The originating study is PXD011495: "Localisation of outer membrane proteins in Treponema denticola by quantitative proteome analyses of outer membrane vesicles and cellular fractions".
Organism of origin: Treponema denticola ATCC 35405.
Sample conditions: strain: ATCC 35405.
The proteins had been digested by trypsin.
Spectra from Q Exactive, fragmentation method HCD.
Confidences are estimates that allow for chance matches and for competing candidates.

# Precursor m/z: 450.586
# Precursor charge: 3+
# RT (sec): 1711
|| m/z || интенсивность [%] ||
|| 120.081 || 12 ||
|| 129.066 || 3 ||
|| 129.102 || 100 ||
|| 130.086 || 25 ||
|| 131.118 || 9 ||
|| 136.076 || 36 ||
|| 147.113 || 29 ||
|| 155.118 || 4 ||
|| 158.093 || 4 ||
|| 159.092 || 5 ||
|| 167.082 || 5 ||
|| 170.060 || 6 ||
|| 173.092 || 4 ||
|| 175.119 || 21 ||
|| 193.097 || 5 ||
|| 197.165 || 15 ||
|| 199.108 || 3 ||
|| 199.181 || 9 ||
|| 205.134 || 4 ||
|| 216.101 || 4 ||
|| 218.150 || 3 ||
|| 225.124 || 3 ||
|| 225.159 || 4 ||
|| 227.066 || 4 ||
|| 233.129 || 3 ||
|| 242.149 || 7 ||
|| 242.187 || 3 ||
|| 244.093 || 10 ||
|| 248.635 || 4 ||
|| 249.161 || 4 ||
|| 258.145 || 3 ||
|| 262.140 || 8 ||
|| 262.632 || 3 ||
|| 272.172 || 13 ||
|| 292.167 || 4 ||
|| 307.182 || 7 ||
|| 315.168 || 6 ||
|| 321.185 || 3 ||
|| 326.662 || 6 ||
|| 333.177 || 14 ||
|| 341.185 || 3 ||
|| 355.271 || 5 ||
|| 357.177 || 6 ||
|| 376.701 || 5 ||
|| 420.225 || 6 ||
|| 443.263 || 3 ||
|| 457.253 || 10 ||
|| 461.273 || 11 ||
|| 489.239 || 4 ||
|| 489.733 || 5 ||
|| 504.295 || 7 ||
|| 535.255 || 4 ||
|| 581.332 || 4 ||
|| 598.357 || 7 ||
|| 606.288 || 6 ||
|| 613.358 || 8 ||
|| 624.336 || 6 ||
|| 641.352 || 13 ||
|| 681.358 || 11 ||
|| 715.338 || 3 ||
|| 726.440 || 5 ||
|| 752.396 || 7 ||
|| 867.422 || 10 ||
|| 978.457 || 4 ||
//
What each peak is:
ion	m/z
y1-H2O	129.102
y1-NH3	130.086
Imm-Y	136.076
y1	147.113
b2-NH3	225.159
b2	242.187
int. DAG	244.093
y2	262.140
y3-H2O	315.168
y3	333.177
y6++	341.185
b3	355.271
int. LQD	357.177
y7++	376.701
int. AGYK	420.225
y4-H2O	443.263
y4	461.273
y9-H2O++	489.239
y9-NH3++	489.733
b5-NH3	581.332
b5	598.357
y5	624.336
y6	681.358
y7	752.396
y8	867.422
y9-NH3	978.457
Sequence: KILQDAGYKADK
Confidence: 0.99
Mods: none
Formula: C60H100N16O19
Intensity explained: 58%
Bonds covered: 10 of 11
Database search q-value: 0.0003
Protein match: Oligopeptide/dipeptide ABC transporter, periplasmic peptide-binding protein (TDE_0398, Q73QP5)
Protein positions: 352-363
Neutral mass: 1348.736 Da
Residues the ladder does not order: K1-I2